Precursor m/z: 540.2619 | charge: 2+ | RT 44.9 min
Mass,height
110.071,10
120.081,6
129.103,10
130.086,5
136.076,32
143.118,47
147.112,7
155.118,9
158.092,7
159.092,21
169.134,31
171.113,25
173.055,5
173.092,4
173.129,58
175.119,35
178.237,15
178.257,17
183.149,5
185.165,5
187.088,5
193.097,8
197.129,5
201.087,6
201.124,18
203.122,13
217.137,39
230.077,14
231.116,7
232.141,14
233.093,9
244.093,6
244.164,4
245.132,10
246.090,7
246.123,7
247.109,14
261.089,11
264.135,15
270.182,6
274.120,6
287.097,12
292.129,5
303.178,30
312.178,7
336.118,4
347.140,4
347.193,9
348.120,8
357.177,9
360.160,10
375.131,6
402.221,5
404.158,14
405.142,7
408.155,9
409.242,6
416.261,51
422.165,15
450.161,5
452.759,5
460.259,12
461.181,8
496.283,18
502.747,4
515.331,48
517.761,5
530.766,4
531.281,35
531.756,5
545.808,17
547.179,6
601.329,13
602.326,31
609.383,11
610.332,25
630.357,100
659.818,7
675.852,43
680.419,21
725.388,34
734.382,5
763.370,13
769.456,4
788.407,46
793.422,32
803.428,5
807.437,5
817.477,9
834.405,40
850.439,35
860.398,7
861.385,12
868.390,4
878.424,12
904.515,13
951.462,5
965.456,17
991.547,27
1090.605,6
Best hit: GGDGYDVLAGR
Est. probability: 0.99
Alternatives: none close
Mods: none
Precursor mass error: +4.5 ppm
Explained intensity: 29%
Cleavages seen: 8 of 10
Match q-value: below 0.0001
Residues the ladder does not order: G1-D3
Peak annotations:
175.119 → y1+
232.141 → y2+
303.178 → y3+
416.261 → y4+
515.331 → y5+
630.357 → y6+
793.422 → y7+
850.439 → y8+
230.077 → b3+
287.097 → b4+
450.161 → b5+
158.092 → y1-NH3+
502.747 → y10-H2O++
547.179 → b6-H2O+
422.165 → a5+
336.118 → internal DGY
136.076 → immonium Y
Probable co-eluting peptide: AVVMEVSSHALALHR (3+), giving b2+ 171.113, b3+ 270.182, y2+ 312.178, y5+ 609.383, y6+ 680.419, y7+ 817.477, y8+ 904.515, y9+ 991.547, y10+ 1090.605

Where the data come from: The origin of the sample is Moorella thermoacetica ATCC 39073. Experimental condition: strain: ATCC 39073. Protease: trypsin. Measured on Orbitrap Fusion Lumos (HCD).